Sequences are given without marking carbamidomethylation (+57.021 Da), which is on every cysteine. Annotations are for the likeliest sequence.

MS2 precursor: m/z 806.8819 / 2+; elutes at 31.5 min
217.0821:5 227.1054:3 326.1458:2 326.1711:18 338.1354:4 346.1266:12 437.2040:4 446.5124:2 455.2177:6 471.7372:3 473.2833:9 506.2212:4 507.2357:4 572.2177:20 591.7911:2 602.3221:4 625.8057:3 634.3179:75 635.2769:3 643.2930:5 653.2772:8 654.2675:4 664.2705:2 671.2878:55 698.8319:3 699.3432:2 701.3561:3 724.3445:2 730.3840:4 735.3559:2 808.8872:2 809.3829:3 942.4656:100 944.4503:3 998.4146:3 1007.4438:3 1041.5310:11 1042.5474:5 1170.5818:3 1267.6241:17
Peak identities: b2+ = 217.0821, int. PEV = 326.1711, b3+ = 346.1266, y8++ = 471.7372, y4+ = 473.2833, b5+ = 572.2177, y5+ = 602.3221, y11-NH3++ = 625.8057, y11++ = 634.3179, a6+ = 643.2930, b6-H2O+ = 653.2772, b6+ = 671.2878, y12++ = 698.8319, y6+ = 730.3840, y8+ = 942.4656, y9+ = 1041.5310, y10+ = 1170.5818, y11+ = 1267.6241
Suggested sequence: SEEPEVPDQEGLQR
Conf.: 99%
Formula: C66H105N19O28; Calculated monoisotopic mass: 1611.7376 Da; Precursor error: +7.2 ppm; Share of listed intensity explained: 84%; Backbone bonds with an ion: 8 of 13; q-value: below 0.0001; From protein: Protein spinster homolog 1 (SPNS1, Q9H2V7); Position in protein: 36-49; Precursor neutral mass: 1611.749 Da

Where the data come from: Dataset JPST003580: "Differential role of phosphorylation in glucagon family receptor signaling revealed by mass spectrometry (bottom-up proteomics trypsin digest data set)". Sample: Homo sapiens. Conditions of this sample: strain: FreeStyle 293-F; material: cells; treatment: glucagon (1-29); dose: 1 µM; time: 10 min. The digest was prepared with trypsin.